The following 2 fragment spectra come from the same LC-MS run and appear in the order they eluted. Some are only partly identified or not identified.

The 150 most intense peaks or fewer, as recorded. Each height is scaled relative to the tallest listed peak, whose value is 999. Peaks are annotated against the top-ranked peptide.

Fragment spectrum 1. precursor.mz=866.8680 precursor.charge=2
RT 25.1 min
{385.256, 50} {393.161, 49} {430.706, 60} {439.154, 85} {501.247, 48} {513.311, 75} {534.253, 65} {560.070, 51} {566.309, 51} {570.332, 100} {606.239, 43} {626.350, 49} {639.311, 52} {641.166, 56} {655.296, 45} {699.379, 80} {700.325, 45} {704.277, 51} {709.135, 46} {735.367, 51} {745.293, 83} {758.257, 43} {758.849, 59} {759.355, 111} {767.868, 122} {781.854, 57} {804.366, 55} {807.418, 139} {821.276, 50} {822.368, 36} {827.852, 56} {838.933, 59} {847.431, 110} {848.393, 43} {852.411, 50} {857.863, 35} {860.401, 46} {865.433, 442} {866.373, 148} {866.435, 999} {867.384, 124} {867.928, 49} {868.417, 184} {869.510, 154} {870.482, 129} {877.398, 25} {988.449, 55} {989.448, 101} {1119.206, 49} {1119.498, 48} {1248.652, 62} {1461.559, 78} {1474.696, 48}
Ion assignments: y7 860.40 | y7(2+) 430.71 | y8 +Q 988.45 | b6 745.29 | prec-H2O(2+) 857.86
Peptide: FMSSYEQNVQPC(+57.02)DK
Reliability: less likely
Alternative assignments: none in contention

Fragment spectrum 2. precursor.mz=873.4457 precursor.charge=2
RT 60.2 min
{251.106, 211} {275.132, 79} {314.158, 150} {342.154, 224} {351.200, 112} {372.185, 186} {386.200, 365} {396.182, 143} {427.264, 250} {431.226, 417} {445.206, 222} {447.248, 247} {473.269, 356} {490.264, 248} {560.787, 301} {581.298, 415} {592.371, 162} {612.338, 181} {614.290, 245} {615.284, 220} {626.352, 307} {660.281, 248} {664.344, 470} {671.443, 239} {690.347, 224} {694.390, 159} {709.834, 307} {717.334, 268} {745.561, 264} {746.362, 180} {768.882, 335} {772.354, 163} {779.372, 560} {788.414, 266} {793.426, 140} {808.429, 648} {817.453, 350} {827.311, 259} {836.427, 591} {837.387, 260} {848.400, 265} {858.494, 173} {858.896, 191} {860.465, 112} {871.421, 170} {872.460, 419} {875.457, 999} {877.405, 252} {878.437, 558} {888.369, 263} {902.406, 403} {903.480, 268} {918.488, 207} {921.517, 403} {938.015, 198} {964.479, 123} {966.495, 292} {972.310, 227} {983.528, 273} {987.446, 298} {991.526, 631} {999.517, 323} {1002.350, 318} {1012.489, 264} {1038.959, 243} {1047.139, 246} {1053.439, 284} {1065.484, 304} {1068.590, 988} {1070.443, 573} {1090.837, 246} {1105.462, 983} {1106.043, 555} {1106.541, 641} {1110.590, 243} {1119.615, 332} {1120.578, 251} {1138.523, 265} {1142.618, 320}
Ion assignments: none
Peptide: none found

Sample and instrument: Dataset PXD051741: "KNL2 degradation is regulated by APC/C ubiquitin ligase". In terms of species, the sample is from Arabidopsis thaliana. Experimental condition: extract: IgG bead affinity purification, in-gel tryptic digest. Cleavage enzyme: trypsin. MS/MS acquired on maXis.